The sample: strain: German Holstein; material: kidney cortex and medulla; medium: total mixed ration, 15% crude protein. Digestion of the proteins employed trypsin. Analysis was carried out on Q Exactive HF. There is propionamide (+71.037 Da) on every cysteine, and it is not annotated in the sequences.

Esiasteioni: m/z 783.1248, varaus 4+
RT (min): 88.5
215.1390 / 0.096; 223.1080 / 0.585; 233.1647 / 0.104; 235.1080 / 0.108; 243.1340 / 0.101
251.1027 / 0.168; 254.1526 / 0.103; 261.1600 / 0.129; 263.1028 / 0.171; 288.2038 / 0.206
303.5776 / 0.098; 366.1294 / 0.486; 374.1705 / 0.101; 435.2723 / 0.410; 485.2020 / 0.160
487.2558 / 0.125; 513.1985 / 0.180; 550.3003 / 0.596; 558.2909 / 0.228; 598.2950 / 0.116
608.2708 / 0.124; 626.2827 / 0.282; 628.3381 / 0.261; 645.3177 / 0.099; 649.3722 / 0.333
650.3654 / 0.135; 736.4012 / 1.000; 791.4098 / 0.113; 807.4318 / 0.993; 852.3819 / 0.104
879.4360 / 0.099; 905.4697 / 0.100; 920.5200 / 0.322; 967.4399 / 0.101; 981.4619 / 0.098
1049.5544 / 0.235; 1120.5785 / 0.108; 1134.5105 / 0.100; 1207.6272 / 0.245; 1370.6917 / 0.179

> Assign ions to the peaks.
288.2038 y2 +LR | 435.2723 y3 +F | 550.3003 y4 +D | 649.3722 y5 +V | 736.4012 y6 +S | 807.4318 y7 +A | 920.5200 y8 +L | 1049.5544 y9 +E | 1207.6272 y11 +SA | 1370.6917 y12 +Y | 251.1027 b2 +SY | 366.1294 b3 +D | 513.1985 b4 +F | 626.2827 b5 +L | 852.3819 b7 +PE | 608.2708 b5-H2O | 223.1080 a2 | 485.2020 a4 | 215.1390 EL-CO internal | 233.1647 FL-CO internal | 235.1080 DF-CO internal | 243.1340 EL internal | 261.1600 FL internal | 263.1028 DF internal | 374.1705 PEF internal | 487.2558 FLPE internal | 558.2909 PEFLA internal

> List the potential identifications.
1. SYDFLPEFLASTQEMYSAELASVDFLR, 0.99

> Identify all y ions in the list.
y2, y3, y4, y5, y6, y7, y8, y9, y11 and y12.